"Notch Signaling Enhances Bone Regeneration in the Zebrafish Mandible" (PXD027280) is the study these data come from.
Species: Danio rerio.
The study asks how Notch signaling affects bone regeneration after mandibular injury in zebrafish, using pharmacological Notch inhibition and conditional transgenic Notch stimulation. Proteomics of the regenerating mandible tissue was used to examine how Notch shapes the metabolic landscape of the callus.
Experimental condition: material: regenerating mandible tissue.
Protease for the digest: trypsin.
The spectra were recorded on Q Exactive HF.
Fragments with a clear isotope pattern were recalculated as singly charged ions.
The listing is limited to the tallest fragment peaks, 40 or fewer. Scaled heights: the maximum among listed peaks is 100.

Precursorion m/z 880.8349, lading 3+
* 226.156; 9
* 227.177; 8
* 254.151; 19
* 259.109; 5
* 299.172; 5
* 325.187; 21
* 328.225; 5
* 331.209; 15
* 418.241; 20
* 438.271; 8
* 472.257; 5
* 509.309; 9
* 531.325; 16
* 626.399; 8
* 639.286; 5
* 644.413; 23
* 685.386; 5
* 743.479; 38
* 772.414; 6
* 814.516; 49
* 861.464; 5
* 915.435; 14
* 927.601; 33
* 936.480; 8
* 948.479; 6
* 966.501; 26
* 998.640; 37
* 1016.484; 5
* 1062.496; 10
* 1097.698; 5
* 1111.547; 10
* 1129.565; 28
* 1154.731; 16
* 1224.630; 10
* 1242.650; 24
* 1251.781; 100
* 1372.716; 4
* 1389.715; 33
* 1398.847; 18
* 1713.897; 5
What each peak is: y3 +GVR 331.209; y4 +S 418.241; y5 +L 531.325; y6 +I 644.413; y7 +V 743.479; y8 +A 814.516; y9 +L 927.601; y10 +A 998.640; y11 +V 1097.698; y12 +G 1154.731; y13 +P 1251.781; y13++ 626.399; y14 +F 1398.847; b2 +IL 227.177; b3 +T 328.225; b10 966.501; b11 +Y 1129.565; b12 +I 1242.650; b13 +F 1389.715; b17 1713.897; b11-H2O 1111.547; b12-H2O 1224.630; int PGV 254.151; int PGVA 325.187; int PGVAL 438.271; int PGVALA 509.309
Candidates, best first:
  ILTPGQGNNAYIFPGVALAVILSGVR (99%)
Modifications: none
Formula: C122H198N32O33
Calculated monoisotopic mass: 2639.4799 Da
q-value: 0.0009
Measured neutral mass: 2639.483 Da